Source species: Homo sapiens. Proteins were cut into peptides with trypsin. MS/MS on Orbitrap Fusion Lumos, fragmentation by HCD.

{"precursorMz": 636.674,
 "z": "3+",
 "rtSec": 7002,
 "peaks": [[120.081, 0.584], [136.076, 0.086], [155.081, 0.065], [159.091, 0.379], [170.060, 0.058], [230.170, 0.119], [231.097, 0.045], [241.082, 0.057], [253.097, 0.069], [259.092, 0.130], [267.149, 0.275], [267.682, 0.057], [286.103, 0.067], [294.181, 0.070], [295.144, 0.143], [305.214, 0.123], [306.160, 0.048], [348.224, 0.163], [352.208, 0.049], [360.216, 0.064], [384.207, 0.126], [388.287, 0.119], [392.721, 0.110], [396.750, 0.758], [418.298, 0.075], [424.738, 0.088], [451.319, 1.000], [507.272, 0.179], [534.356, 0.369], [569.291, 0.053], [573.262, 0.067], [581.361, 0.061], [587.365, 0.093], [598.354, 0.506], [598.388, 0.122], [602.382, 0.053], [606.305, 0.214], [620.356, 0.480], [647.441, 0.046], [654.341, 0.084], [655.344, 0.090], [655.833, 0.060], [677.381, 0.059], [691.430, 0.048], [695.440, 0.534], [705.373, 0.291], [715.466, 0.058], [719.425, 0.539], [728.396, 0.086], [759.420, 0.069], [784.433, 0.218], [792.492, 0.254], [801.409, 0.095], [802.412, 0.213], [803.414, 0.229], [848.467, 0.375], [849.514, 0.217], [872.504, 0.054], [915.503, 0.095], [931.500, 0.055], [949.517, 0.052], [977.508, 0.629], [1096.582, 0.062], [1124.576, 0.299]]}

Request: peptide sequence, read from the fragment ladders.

Charge 3+ and m/z 636.674 put the neutral mass of the precursor at 1907.000 Da.

From a start of water plus a proton (19.018), the y ions read from the C-terminal end:
y1 451.319: +432.301 = K(+304.21)
y2 598.354: +147.035 = M(+15.99)
y3 784.433: +186.079 = W
y4 931.500: +147.067 = F
From the last y ion up to MH+: 976.51 = a gap that this step does not resolve

b-ion ladder, read starting at the N-terminus, from a single proton (1.007):
b2 507.272: +506.265 = maybe D + S, after taking off the terminal +304.21; order not shown
b3 620.356: +113.084 = L/I
b4 719.425: +99.069 = V
b5 848.467: +129.042 = E
b6 977.508: +129.041 = E
b7 1124.576: +147.068 = F
Going from the last b ion to the whole peptide (MH+ minus water): 765.42 = a gap that this step does not resolve

The steps fix [gap 506.265]LVEEFWM[Oxidation]K[TMTpro], where a mass stands for residues that they leave open. L stands for leucine or isoleucine, which have the same mass.

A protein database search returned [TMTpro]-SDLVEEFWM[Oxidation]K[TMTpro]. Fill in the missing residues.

506.265: [TMTpro]-SD, 506.266 by calculation
The peptide's calculated mass is 1907.000 Da.

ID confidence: 99%
Explained peaks:
  451.319 y1
  598.354 y2
  784.433 y3
  392.721 y3++
  931.500 y4
  507.272 b2
  620.356 b3
  719.425 b4
  848.467 b5
  977.508 b6
  1124.576 b7
  534.356 y2-CH4SO
  384.207 y3-NH3++
  691.430 a4
  949.517 a6
  1096.582 a7
  231.097 internal EE-CO
  241.082 internal EE-H2O
  259.092 internal EE
  120.081 immonium F
  159.091 immonium W
  305.214 intact tag